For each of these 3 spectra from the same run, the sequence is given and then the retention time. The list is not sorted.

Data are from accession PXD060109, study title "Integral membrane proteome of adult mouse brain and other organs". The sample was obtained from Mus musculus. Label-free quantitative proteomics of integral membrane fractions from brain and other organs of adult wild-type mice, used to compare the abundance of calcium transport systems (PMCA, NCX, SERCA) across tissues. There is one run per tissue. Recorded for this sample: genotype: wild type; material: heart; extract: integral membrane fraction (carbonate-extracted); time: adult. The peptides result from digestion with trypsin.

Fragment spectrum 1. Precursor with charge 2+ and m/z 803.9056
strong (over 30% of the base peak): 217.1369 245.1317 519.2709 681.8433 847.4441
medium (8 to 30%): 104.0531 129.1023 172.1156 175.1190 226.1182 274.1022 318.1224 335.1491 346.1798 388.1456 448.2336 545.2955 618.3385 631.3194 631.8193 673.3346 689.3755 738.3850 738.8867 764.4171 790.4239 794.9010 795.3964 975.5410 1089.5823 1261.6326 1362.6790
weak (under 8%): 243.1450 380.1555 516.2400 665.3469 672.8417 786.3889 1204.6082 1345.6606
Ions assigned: 847.4441 = y8 | 217.1369 = a2 | 681.8433 = y13++ | 519.2709 = y4 | 245.1317 = b2 | 1362.6790 = y13 | 1089.5823 = y10 | 689.3755 = y6 | 795.3964 = p-NH3++ | 175.1190 = y1 | 790.4239 = y7 | 975.5410 = y9 | 1261.6326 = y12 | 673.3346 = y13-NH3++ | 618.3385 = y5 | 335.1491 = y2 | 448.2336 = y3 | 738.8867 = y14++ isotope | 104.0531 = immonium M | 631.8193 = y12++ isotope | 631.3194 = y12++ | 274.1022 = int(TGD) | 318.1224 = y2-NH3 | 545.2955 = y10++ | 738.3850 = y14++ | 346.1798 = b3 | 388.1456 = int(TGDN) | 794.9010 = p-H2O++ | 243.1450 = int(NK) | 1204.6082 = y11 | 1345.6606 = y13-NH3 | 672.8417 = y13-H2O++
Matches:
#1 MITGDNKGTAVAIC(cam)R, probability 99%
Recorded at 77.9 min

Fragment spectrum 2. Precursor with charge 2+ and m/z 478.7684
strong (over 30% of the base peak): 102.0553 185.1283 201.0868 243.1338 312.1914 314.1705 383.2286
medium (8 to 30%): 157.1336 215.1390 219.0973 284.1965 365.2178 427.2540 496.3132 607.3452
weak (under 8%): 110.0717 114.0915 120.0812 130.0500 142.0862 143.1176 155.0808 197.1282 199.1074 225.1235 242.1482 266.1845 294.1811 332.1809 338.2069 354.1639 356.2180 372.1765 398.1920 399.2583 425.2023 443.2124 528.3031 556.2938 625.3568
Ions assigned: 383.2286 = b4 | 312.1914 = b3 | 201.0868 = y2-H2O | 243.1338 = int(LE) | 314.1705 = y3-H2O | 102.0553 = immonium E | 185.1283 = int(LA) | 496.3132 = b5 | 284.1965 = a3 | 157.1336 = int(LA-CO) | 215.1390 = int(LE-CO) | 365.2178 = b4-H2O | 607.3452 = b6-H2O | 427.2540 = int(LALE) | 219.0973 = y2 | 356.2180 = int(LEL) | 199.1074 = b2 | 225.1235 = int(LE-H2O) | 372.1765 = int(ELE) | 142.0862 = b1 | 625.3568 = b6 | 114.0915 = a1 | 354.1639 = int(ELE-H2O) | 443.2124 = y4-H2O | 332.1809 = y3 | 294.1811 = b3-H2O | 242.1482 = int(GLA) | 556.2938 = y5-H2O | 338.2069 = int(LEL-H2O)
Matches:
#1 (fo)-LGLALELEA, probability 85%
#2 something else, probability 15%
Recorded at 144.7 min

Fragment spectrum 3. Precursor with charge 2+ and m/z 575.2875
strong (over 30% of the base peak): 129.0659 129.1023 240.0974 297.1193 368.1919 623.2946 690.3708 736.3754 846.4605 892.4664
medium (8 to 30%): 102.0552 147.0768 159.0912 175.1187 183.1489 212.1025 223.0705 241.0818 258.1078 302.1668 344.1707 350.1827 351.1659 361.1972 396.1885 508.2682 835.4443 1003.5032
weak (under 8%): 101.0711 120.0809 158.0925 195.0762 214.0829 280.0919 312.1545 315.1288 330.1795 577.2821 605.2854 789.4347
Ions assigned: 736.3754 = y5 | 892.4664 = y7 | 623.2946 = y4 | 297.1193 = b3-H2O | 240.0974 = b2-H2O | 175.1187 = y1 | 102.0552 = a1 | 396.1885 = b4-H2O | 344.1707 = y2-NH3 | 159.0912 = immonium W | 835.4443 = y6 | 508.2682 = y3 | 361.1972 = y2 | 241.0818 = b2-NH3 | 258.1078 = b2 | 1003.5032 = y8-NH3 | 605.2854 = y4-H2O | 120.0809 = immonium F | 158.0925 = y1-NH3 | 315.1288 = b3 | 101.0711 = immonium Q
Matches:
#1 EQGVLS(fo)FWR, probability 90%
Recorded at 114.5 min